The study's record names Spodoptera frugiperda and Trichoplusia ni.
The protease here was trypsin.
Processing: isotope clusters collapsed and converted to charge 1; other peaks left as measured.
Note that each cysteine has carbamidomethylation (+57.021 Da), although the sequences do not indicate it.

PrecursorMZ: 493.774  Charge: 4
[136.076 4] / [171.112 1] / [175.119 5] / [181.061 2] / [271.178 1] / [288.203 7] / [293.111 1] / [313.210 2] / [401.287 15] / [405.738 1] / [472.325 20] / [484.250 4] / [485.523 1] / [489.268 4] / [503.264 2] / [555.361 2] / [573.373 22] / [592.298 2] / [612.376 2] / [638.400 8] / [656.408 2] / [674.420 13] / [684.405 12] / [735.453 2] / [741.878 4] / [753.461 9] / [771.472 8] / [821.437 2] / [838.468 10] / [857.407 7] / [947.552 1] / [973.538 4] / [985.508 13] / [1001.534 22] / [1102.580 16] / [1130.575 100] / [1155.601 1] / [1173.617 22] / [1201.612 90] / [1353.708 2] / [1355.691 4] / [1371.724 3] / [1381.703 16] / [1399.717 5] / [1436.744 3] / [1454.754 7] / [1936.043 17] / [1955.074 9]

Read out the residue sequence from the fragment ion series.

Precursor (4+) at m/z 493.774: neutral mass 1971.067 Da.

With water plus a proton (19.018) as the starting point, the y ladder from the C-terminus reads:
y1 175.119: +156.101 = R
y2 288.203: +113.084 = L/I
y3 401.287: +113.084 = L/I
y4 472.325: +71.038 = A
y5 573.373: +101.048 = T
y6 674.420: +101.047 = T
y7 771.472: +97.052 = P
Delta mass, final y ion to intact peptide (MH+): 1200.60 = a stretch of undetermined residues

Reading from the N-terminal end, the b series starts at a proton (1.007):
b2 313.210: +312.203 = perhaps R + R
b? 838.468: +525.258 = a stretch of undetermined residues
b? 1001.534: +163.066 = Y
b? 1130.575: +129.041 = E
b? 1201.612: +71.037 = A
b? 1399.717: +198.105 = a gap, perhaps P + T

Sequence with mass gaps: <312.203><525.258>YEAPTTALLR. Each L may be isoleucine.

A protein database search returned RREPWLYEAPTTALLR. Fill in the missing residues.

RR accounts for the 312.203 gap (calc. 312.202).
EPWL accounts for the 525.258 gap (calc. 525.259).
Total: 1971.069 Da calculated, 1971.067 Da from the precursor.

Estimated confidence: secure
Peak labels: b8 at 1130.575 | b9 at 1201.612 | a9 at 1173.617 | b7 at 1001.534 | y5 at 573.373 | y4 at 472.325 | a8 at 1102.580 | b11-H2O at 1381.703 | y3 at 401.287 | y6 at 674.420 | b6 at 838.468 | y7-H2O at 753.461 | y7 at 771.472 | y2 at 288.203 | y1 at 175.119 | b11 at 1399.717 | a7 at 973.538 | p-H2O(4+) at 489.268 | b12-H2O(2+) at 741.878 | Y immonium at 136.076 | a11 at 1371.724 | b6-NH3 at 821.437 | b2 at 313.210 | y5-H2O at 555.361 | y6-H2O at 656.408 | int(YE) at 293.111 | y2-NH3 at 271.178